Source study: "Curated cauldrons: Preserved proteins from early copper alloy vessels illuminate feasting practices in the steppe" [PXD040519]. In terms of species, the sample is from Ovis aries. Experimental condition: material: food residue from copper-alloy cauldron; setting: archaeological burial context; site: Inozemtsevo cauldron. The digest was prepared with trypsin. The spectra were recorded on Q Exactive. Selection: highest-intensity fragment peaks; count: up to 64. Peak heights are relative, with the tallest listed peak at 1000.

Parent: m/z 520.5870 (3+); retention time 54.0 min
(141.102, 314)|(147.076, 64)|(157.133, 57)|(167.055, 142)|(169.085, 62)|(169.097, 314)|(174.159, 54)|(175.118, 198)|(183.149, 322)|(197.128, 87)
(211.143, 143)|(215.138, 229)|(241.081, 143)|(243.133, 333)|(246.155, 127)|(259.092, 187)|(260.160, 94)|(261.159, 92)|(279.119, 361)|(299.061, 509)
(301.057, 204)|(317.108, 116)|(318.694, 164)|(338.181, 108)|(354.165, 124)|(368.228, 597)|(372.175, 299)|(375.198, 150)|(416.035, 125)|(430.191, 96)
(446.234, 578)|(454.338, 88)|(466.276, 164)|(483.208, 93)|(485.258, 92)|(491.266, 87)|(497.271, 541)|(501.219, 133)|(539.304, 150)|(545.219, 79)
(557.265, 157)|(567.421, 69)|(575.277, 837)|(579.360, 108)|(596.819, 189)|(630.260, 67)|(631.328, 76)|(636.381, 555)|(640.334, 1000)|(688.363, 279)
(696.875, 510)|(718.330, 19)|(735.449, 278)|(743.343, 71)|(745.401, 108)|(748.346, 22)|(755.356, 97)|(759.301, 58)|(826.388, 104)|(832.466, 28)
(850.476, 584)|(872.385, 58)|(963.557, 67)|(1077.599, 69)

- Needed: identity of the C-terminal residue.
  That is alanine (A).

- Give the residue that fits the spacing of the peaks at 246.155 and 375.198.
  A gap of 129.043 fits glutamate (E), residue mass 129.043.

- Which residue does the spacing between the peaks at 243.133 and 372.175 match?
  The gap is 129.042, which matches glutamate (E), residue mass 129.043.

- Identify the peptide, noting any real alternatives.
  IEELEEEIEAERA
Match probability: 99%

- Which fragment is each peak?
  a2+ 215.14
b2+ 243.13
y2+ 246.16
b3-H2O+ 354.17
b3+ 372.18
y3+ 375.20
y4+ 446.23
b4+ 485.26
internal EELE 501.22
y5-H2O+ 557.27
y5+ 575.28
y6+ 688.36
b6+ 743.34
b7+ 872.39

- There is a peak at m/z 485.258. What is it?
  m/z 485.258: b4+, the first 4 residues (IEEL), charge 1+.

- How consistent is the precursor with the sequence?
  The theoretical m/z is 520.5860, which gives an error of +1.9 ppm.

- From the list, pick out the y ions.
  y2, y3, y4, y5 and y6.

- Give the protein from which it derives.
  Myosin heavy chain 3 (MYH3, A0AC11C1E7), residues 1116 to 1128; number of other genes with the same peptide: 3.